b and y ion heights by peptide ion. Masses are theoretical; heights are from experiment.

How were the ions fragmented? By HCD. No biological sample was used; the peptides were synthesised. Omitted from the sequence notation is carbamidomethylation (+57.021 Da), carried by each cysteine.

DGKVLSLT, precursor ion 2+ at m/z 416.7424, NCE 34
120.066,999 <y1>
173.056,20 <b2>
233.150,80 <y2>
301.151,120 <b3>
357.213,10 <b7²⁺>
400.219,190 <b4>
513.303,140 <b5>
600.335,270 <b6>
713.419,50 <b7>

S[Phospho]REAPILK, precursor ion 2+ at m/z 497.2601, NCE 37
147.113,999 <y1>
260.197,589 <y2>
311.123,20 <b5²⁺>
324.107,10 <b2>
373.281,20 <y3>
413.761,60 <y7²⁺>
453.149,30 <b3>
470.334,50 <y4>
524.186,529 <b4>
541.371,30 <y5>
621.239,30 <b5>
670.413,30 <y6>
734.323,150 <b6>
847.407,10 <b7>

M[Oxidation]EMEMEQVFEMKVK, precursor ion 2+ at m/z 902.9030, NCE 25
246.181,360 <y2>
277.085,999 <b2>
408.126,709 <b3>
505.317,529 <y4>
537.168,699 <b4>
634.359,220 <y5>
668.209,260 <b5>
699.344,280 <y11²⁺>
764.864,539 <y12²⁺>
781.428,779 <y6>
880.496,400 <y7>
1008.555,240 <y8>
1024.378,300 <b8>
1137.597,440 <y9>
1268.638,759 <y10>
1397.680,549 <y11>
1528.721,430 <y12>

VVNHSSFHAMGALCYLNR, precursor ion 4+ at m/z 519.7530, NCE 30
175.119,90 <y1>
283.158,40 <y4²⁺>
289.162,200 <y2>
363.174,70 <y5²⁺>
402.246,470 <y3>
450.246,30 <b4>
454.722,160 <b8²⁺>
490.241,210 <b9²⁺>
555.761,100 <b10²⁺>
565.309,729 <y4>
584.272,609 <b11²⁺>
584.784,390 <y10²⁺>
619.790,999 <b12²⁺>
676.332,200 <b13²⁺>
725.340,270 <y5>
756.348,50 <b14²⁺>
771.378,30 <b7>
908.437,40 <b8>
979.474,20 <b9>
1238.573,20 <b12>

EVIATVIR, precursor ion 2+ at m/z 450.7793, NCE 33
175.119,160 <y1>
229.118,230 <b2>
288.203,100 <y2>
387.271,180 <y3>
488.319,519 <y4>
559.356,999 <y5>
613.356,30 <b6>
672.440,739 <y6>

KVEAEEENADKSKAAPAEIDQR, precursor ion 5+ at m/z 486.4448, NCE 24
175.119,54 <y1>
209.606,43 <y3²⁺>
228.171,32 <b2>
266.148,193 <y4²⁺>
303.178,516 <y2>
357.213,140 <b3>
414.714,32 <y7²⁺>
418.204,902 <y3>
428.250,118 <b4>
465.214,32 <b8²⁺>
500.733,54 <b9²⁺>
531.289,430 <y4>
534.265,118 <b15³⁺>
538.613,32 <y15³⁺>
557.293,97 <b5>
558.246,21 <b10²⁺>
566.616,43 <b16³⁺>
581.627,75 <y16³⁺>
590.295,537 <b17³⁺>
622.294,32 <b11²⁺>
624.641,118 <y17³⁺>
633.309,999 <b18³⁺>
660.331,64 <y5>
665.810,32 <b12²⁺>
686.336,75 <b6>
800.894,43 <b15²⁺>
815.378,64 <b7>
929.421,32 <b8>
949.461,21 <b18²⁺>
1115.485,11 <b10>